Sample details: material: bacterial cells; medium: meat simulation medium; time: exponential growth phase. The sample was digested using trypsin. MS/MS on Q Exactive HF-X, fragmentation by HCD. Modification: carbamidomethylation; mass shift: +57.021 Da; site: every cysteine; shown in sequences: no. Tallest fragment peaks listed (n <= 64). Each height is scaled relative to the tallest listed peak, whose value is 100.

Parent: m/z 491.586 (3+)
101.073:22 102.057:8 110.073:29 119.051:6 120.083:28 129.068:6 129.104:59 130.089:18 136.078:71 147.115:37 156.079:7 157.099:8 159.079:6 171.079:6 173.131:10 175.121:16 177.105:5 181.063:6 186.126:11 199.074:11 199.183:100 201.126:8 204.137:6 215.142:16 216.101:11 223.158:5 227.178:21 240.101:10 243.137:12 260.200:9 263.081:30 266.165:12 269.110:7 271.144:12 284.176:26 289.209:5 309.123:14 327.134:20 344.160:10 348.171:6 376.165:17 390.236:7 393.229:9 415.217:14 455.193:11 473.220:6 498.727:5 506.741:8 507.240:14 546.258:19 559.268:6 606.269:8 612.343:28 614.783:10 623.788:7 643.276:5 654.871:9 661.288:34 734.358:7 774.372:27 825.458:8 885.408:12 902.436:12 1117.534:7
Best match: LIESQQLDMMHK
How sure: confident, 99%
Mods: none | Elemental formula: C62H105N17O20S2 | Backbone bonds with an ion: 9 of 11 | From protein: Glutamyl-tRNA reductase (hemA, A0A1D2KTM0) | Neutral mass: 1471.736 Da | Residues whose order the peaks leave open: S4-Q5
Fragment assignments: {"101.073": "imm. Q", "102.057": "imm. E", "110.073": "imm. H", "129.104": "y1-H2O", "130.089": "y1-NH3", "147.115": "y1", "199.183": "a2", "215.142": "internal-IE-CO", "216.101": "internal-SQ", "227.178": "b2", "243.137": "internal-IE", "266.165": "y2-H2O", "269.110": "internal-MH", "284.176": "y2", "344.160": "internal-SQQ", "415.217": "y3", "506.741": "y8-H2O 2+", "507.240": "y8-NH3 2+", "546.258": "y4", "559.268": "y9 2+", "614.783": "y10-H2O 2+", "623.788": "y10 2+", "643.276": "y5-H2O", "661.288": "y5", "774.372": "y6", "885.408": "y7-NH3", "902.436": "y7", "1117.534": "y9"}